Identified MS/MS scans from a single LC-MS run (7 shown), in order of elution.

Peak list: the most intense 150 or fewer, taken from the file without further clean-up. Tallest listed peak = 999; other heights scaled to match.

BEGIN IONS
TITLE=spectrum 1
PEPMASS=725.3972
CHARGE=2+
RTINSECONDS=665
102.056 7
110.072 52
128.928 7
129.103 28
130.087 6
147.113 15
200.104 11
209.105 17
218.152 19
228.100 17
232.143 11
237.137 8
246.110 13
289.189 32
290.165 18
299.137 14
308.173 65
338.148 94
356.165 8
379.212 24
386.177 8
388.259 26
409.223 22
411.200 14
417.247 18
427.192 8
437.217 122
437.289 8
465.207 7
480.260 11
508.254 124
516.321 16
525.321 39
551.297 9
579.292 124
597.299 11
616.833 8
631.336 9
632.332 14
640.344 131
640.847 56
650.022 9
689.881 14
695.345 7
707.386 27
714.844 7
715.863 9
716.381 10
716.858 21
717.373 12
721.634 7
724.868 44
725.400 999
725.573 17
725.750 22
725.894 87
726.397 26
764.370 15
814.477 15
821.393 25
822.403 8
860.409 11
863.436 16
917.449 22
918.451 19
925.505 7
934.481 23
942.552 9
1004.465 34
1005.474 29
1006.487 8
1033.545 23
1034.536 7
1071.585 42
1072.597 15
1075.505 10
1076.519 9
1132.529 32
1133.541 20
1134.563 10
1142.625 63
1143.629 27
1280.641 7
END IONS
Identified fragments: 102.056 = immonium E, 110.072 = immonium H, 129.103 = y1-H2O+, 130.087 = y1-NH3+, 147.113 = y1+, 200.104 = int QA, 209.105 = int HA, 218.152 = y2+, 237.137 = int VH, 289.189 = y3+, 290.165 = b3-H2O+, 308.173 = b3+, 338.148 = int HAE, 379.212 = b4+, 411.200 = b8++, 417.247 = y4+, 437.217 = int VHAE, 480.260 = a5+, 508.254 = b5+, 516.321 = y5+, 616.833 = b12++, 631.336 = y12-H2O++, 640.344 = y12++, 640.847 = y12++ iso1, 689.881 = y13++, 716.381 = precursor-H2O++, 725.400 = precursor++, 814.477 = y8+, 821.393 = b8+, 822.403 = b8+ iso1, 917.449 = b9-NH3+, 918.451 = b9-NH3+ iso1, 925.505 = y9-NH3+, 934.481 = b9+, 942.552 = y9+, 1033.545 = b10+, 1071.585 = y10+, 1072.597 = y10+ iso1, 1142.625 = y11+, 1143.629 = y11+ iso1
Proposed sequence: AVHAEQNALVQAAK
Reliability: 99%
PTMs: none
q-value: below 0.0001
Likely interfering peptide: SGTAGASGGEAEIEGR (2+), giving 232.143 = y2+, 246.110 = b3+, 1004.465 = y10+, 1075.505 = y11+, 1132.529 = y12+

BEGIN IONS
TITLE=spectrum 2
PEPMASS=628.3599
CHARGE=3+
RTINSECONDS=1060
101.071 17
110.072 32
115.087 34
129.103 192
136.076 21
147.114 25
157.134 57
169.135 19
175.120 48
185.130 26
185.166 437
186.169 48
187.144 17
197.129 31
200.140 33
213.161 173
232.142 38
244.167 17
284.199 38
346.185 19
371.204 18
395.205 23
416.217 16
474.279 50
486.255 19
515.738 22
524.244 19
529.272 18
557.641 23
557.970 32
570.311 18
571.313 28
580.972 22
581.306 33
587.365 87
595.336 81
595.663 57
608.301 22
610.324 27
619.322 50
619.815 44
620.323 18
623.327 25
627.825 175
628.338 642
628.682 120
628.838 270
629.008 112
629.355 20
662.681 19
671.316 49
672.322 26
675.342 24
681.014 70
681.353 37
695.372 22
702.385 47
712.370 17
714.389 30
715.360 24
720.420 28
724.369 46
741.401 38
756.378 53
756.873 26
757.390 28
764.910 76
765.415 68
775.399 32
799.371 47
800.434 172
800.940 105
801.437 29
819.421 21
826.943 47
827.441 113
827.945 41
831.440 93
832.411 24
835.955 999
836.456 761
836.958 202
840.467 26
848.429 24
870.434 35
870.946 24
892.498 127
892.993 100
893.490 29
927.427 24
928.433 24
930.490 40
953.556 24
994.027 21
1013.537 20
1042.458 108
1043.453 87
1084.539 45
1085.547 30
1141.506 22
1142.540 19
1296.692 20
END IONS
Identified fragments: 157.134 = int IA-CO, 175.120 = y1+, 185.130 = int IA, 185.166 = a2+, 186.169 = a2+ iso1, 213.161 = b2+, 232.142 = y2+, 284.199 = b3+, 346.185 = y3+, 416.217 = y7++, 474.279 = y4+, 486.255 = int EDIK, 557.641 = y15+++, 570.311 = y10-H2O++, 587.365 = y5+, 595.336 = y16+++, 702.385 = y6+, 714.389 = y12++, 764.910 = y13++, 765.415 = y13++ iso1, 800.434 = y14++, 800.940 = y14++ iso1, 801.437 = y14++ iso2, 826.943 = y15-H2O++, 827.441 = y15-NH3++, 827.945 = y15-NH3++ iso1, 831.440 = y7+, 835.955 = y15++, 836.456 = y15++ iso1, 836.958 = y15++ iso2, 840.467 = b8+, 892.498 = y16++, 892.993 = y16++ iso1, 893.490 = y16++ iso2, 930.490 = y8+, 953.556 = b9+, 1296.692 = b12+
Proposed sequence: VIAATNRNLVEDIKNGR
Reliability: 99%
PTMs: none
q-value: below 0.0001
Likely interfering peptide: IVDQQFEYGR (2+), giving 395.205 = y3+, 671.316 = y5+, 799.371 = y6+, 1042.458 = y8+

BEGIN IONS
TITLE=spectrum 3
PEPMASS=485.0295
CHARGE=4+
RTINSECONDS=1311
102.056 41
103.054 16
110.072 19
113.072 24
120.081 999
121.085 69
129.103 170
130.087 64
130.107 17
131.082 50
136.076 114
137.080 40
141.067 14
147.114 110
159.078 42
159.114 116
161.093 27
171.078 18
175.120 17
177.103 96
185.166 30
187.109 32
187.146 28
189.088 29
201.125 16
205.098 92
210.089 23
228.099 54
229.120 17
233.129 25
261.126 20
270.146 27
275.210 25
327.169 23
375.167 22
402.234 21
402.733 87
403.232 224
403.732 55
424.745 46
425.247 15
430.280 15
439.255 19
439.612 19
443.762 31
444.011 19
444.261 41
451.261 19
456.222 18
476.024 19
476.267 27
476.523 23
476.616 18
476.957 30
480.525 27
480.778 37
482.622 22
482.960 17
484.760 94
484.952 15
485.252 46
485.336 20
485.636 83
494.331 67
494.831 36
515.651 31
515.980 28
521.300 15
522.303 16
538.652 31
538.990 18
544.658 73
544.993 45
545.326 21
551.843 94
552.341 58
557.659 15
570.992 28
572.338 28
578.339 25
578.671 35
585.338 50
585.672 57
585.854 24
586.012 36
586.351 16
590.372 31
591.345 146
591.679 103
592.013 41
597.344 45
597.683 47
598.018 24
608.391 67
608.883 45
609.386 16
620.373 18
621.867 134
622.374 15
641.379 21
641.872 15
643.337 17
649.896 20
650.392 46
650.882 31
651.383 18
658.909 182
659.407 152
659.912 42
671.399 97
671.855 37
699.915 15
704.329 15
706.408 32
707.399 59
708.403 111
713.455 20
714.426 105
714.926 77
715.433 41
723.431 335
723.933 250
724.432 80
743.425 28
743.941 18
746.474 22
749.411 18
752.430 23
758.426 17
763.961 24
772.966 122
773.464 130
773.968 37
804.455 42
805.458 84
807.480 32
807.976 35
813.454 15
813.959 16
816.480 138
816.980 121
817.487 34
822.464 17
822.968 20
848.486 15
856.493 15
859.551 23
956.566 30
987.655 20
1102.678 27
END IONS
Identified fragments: 102.056 = immonium E, 120.081 = immonium F, 121.085 = immonium F iso1, 129.103 = y1-H2O+, 130.087 = y1-NH3+, 130.107 = y1-H2O+ iso1, 131.082 = int GT-CO, 141.067 = int GT-H2O, 147.114 = y1+, 159.078 = int GT, 159.114 = int SV-CO, 161.093 = int TS-CO, 171.078 = int TS-H2O, 177.103 = a2+, 187.109 = int SV, 189.088 = int TS, 201.125 = int VE-CO, 205.098 = b2+, 229.120 = int VE, 275.210 = y2+, 375.167 = b4-H2O+, 430.280 = y7++, 439.612 = y11+++, 444.261 = int PAFK, 480.525 = precursor-H2O++++, 480.778 = precursor-NH3++++, 482.622 = y12+++, 482.960 = y12+++ iso1, 494.331 = y8++, 494.831 = y8++ iso1, 515.651 = y13+++, 515.980 = y13+++ iso1, 544.658 = y14+++, 544.993 = y14+++ iso1, 545.326 = y14+++ iso2, 551.843 = y9++, 552.341 = y9++ iso1, 578.339 = y15+++, 578.671 = y15+++ iso1, 590.372 = y5+, 597.344 = y16+++, 597.683 = y16+++ iso1, 598.018 = y16+++ iso2, 608.391 = y10++, 649.896 = y11-H2O++, 650.392 = y11-NH3++, 658.909 = y11++, 659.407 = y11++ iso1, 659.912 = y11++ iso2, 704.329 = b7-H2O+, 714.426 = y12-H2O++, 714.926 = y12-H2O++ iso1, 715.433 = y12-H2O++ iso2, 723.431 = y12++, 723.933 = y12++ iso1, 724.432 = y12++ iso2, 746.474 = y6+, 749.411 = b14-H2O++, 758.426 = b14++, 763.961 = y13-H2O++, 772.966 = y13++, 773.464 = y13++ iso1, 773.968 = y13++ iso2, 807.480 = y14-H2O++, 807.976 = y14-NH3++, 816.480 = y14++, 816.980 = y14++ iso1, 817.487 = y14++ iso2, 859.551 = y7+, 987.655 = y8+, 1102.678 = y9+
Proposed sequence: FGTSVETLDKLRPAFKK
Reliability: 99%
PTMs: none
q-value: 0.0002

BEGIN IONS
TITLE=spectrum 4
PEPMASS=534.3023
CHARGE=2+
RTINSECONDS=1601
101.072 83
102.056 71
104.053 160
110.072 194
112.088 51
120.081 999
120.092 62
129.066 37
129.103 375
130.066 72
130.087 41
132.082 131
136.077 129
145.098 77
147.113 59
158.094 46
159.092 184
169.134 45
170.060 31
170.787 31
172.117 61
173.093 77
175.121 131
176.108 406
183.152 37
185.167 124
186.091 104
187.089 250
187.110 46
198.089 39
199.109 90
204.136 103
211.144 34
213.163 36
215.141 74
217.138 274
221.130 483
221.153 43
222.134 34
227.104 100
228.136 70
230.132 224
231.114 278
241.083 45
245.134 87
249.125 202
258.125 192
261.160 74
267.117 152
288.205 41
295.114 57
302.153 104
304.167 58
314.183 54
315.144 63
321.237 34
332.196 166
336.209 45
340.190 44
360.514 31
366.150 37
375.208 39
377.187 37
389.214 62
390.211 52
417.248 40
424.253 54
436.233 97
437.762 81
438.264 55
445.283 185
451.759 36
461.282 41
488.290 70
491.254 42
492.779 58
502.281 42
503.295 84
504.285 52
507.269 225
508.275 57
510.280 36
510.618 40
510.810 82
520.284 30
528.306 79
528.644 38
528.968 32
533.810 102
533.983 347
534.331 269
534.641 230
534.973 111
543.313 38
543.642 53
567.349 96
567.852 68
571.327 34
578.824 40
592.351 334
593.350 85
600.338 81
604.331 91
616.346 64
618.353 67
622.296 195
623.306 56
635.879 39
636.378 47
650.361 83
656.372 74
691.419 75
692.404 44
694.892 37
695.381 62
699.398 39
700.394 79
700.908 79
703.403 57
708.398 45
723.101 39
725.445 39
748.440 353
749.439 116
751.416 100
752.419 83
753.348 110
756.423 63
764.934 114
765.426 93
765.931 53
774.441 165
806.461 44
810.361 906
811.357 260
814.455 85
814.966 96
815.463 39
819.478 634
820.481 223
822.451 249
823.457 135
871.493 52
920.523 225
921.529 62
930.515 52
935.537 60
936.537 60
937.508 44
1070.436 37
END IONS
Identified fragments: 101.072 = immonium Q, 120.081 = immonium F, 129.103 = y1-H2O+, 130.087 = y1-NH3+, 147.113 = y1+, 187.110 = y2-NH3+, 204.136 = y2+, 221.130 = a2+, 222.134 = a2+ iso1, 228.136 = int AGV, 231.114 = b2-H2O+, 249.125 = b2+, 302.153 = b3-H2O+, 304.167 = int GVF, 314.183 = y3-H2O+, 332.196 = y3+, 375.208 = int AGVF, 377.187 = b4+, 445.283 = y4+, 451.759 = y9-H2O++, 488.290 = int VFLQ, 592.351 = y5+, 593.350 = y5+ iso1, 691.419 = y6+, 748.440 = y7+, 749.439 = y7+ iso1, 819.478 = y8+, 820.481 = y8+ iso1, 920.523 = y9+, 921.529 = y9+ iso1
Proposed sequence: FTAGVFLQGK
Reliability: 99%
PTMs: none
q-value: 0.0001

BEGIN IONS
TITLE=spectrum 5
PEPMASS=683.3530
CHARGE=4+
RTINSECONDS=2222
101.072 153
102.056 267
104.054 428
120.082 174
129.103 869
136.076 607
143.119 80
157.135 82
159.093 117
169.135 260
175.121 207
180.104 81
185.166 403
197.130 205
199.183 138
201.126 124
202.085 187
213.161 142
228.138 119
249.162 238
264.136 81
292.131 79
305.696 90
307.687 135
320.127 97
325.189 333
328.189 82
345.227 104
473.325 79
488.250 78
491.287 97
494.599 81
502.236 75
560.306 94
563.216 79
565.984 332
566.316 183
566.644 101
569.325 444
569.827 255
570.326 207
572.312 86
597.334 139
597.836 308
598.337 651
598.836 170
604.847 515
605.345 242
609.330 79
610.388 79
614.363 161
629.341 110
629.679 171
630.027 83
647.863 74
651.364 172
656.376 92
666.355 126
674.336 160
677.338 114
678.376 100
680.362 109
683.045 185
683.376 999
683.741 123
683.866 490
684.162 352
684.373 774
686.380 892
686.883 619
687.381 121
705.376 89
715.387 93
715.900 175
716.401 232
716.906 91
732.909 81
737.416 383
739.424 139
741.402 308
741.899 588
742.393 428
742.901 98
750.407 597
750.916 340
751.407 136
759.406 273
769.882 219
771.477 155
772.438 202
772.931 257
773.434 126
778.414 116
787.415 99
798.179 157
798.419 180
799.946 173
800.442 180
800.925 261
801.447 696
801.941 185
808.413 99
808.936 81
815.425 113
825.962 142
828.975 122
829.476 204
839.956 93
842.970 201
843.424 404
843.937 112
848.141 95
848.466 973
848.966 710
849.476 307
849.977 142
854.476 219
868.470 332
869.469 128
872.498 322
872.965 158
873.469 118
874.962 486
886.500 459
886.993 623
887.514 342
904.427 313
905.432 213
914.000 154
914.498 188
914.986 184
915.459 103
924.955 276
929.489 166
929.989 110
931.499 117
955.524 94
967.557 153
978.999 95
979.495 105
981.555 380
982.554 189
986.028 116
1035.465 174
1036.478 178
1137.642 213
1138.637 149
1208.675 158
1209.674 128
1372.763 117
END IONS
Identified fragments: 101.072 = immonium Q, 102.056 = immonium E, 104.054 = immonium M, 120.082 = immonium F, 136.076 = immonium Y, 159.093 = immonium W, 175.121 = y1+, 185.166 = a2+, 213.161 = b2+, 228.138 = int AGV, 292.131 = int YAG, 305.696 = y5++, 320.127 = int DFG, 325.189 = int PVQ, 328.189 = b3+, 345.227 = y3+, 473.325 = y4+, 488.250 = int PVQY, 491.287 = y8++, 565.984 = y15+++, 566.316 = y15+++ iso1, 569.325 = y10++, 569.827 = y10++ iso1, 570.326 = y10++ iso2, 604.847 = y11++, 605.345 = y11++ iso1, 610.388 = y5+, 686.380 = y12++, 686.883 = y12++ iso1, 687.381 = y12++ iso2, 739.424 = y6+, 741.402 = y13-H2O++, 741.899 = y13-NH3++, 750.407 = y13++, 750.916 = y13++ iso1, 799.946 = y14++, 800.442 = y14++ iso1, 839.956 = y15-NH3++, 848.466 = y15++, 848.966 = y15++ iso1, 868.470 = y7+, 869.469 = y7+ iso1, 904.427 = b8+, 905.432 = b8+ iso1, 914.000 = y16++, 914.498 = y16++ iso1, 981.555 = y8+, 982.554 = y8+ iso1, 1035.465 = b9+, 1137.642 = y10+, 1138.637 = y10+ iso1, 1208.675 = y11+, 1209.674 = y11+ iso1
Proposed sequence: VIDFGGWEMPVQYAGVIEEHKAVR
Reliability: 99%
PTMs: none
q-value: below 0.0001

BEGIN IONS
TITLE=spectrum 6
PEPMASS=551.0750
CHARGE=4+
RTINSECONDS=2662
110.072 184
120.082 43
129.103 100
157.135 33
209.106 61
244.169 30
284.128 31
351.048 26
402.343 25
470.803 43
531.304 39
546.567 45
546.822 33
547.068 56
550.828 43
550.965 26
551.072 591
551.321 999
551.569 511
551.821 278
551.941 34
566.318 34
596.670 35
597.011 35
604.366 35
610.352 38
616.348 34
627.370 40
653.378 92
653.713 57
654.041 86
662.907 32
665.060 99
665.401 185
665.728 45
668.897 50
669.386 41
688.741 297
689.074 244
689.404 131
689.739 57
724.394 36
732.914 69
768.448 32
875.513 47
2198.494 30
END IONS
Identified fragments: 110.072 = immonium H, 129.103 = y1-H2O+, 209.106 = b2+, 244.169 = y2+, 470.803 = y9++, 531.304 = b10++, 546.567 = precursor-H2O++++, 546.822 = precursor-NH3++++, 547.068 = precursor-NH3++++ iso1, 551.072 = precursor++++, 551.321 = precursor++++ iso1, 551.569 = precursor++++ iso2, 551.821 = precursor++++ iso3, 596.670 = b17+++, 627.370 = y18+++, 653.378 = b19+++, 653.713 = b19+++ iso1, 662.907 = y13++, 665.060 = y19+++, 688.741 = y20+++, 689.074 = y20+++ iso1, 689.404 = y20+++ iso2, 689.739 = y20+++ iso3
Proposed sequence: HALERGVNALAEAVRVTLGPK
Reliability: 90%
PTMs: none
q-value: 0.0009

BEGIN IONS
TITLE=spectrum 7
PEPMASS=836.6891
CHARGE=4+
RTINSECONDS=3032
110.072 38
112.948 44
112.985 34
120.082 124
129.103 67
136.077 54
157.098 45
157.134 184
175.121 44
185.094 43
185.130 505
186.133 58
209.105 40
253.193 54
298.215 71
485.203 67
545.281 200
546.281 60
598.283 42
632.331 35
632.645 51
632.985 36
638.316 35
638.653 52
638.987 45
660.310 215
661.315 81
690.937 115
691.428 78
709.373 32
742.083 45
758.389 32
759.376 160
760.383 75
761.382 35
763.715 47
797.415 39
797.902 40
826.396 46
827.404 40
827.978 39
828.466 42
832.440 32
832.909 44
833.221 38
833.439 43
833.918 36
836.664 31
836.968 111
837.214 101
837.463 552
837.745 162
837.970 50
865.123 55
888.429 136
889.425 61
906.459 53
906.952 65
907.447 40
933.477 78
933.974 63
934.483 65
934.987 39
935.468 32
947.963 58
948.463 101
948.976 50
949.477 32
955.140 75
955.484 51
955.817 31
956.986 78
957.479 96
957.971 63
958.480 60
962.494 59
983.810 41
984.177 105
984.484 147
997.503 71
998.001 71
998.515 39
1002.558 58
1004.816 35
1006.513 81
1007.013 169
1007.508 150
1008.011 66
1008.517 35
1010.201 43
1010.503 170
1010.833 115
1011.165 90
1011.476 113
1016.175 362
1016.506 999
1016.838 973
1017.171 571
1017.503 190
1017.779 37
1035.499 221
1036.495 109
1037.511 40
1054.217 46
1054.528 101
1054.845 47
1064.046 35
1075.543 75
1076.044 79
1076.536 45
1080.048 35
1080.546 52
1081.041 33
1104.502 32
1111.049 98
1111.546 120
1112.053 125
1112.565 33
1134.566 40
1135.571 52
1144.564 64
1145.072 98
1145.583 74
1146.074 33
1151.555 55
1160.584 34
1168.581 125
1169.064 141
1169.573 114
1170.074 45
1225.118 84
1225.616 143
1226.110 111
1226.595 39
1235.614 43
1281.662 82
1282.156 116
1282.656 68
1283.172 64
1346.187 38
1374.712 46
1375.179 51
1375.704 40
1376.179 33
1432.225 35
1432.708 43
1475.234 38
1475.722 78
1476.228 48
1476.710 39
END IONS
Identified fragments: 110.072 = immonium H, 120.082 = immonium F, 157.134 = a2+, 175.121 = y1+, 185.130 = b2+, 186.133 = b2+ iso1, 298.215 = b3+, 485.203 = int PSNGE, 545.281 = y5+, 546.281 = y5+ iso1, 660.310 = y6+, 661.315 = y6+ iso1, 759.376 = y7+, 760.383 = y7+ iso1, 761.382 = y7+ iso2, 832.440 = precursor-NH3++++, 888.429 = y8+, 889.425 = y8+ iso1, 933.477 = y17++, 933.974 = y17++ iso1, 934.483 = y17++ iso2, 934.987 = y17++ iso3, 1007.013 = y18++, 1007.508 = y18++ iso1, 1008.011 = y18++ iso2, 1008.517 = y18++ iso3, 1016.175 = y28+++, 1016.506 = y28+++ iso1, 1016.838 = y28+++ iso2, 1017.171 = y28+++ iso3, 1035.499 = y9+, 1036.495 = y9+ iso1, 1075.543 = y19++, 1076.044 = y19++ iso1, 1111.049 = y20++, 1111.546 = y20++ iso1, 1112.053 = y20++ iso2, 1134.566 = y10+, 1135.571 = y10+ iso1, 1168.581 = y21++, 1225.118 = y22++, 1225.616 = y22++ iso1, 1226.110 = y22++ iso2, 1235.614 = y11+, 1281.662 = y23++, 1282.156 = y23++ iso1, 1282.656 = y23++ iso2, 1346.187 = y24++, 1475.234 = y27++
Proposed sequence: IAIPSNGELLDAHFGRAQAFTVFEVDGNQAR
Reliability: 90%
PTMs: none
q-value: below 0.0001

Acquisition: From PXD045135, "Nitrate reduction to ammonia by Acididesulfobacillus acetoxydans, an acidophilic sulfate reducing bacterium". Biological source: Acididesulfobacillus acetoxydans. Recorded for this sample: strain: DSM 29876; material: cells; medium: anoxic basal medium with glycerol and yeast extract; time: mid-exponential phase; treatment: sulfate as electron acceptor (20 mM sulfate). The digesting enzyme was trypsin. Fragmentation: HCD; instrument: Orbitrap Exploris 480.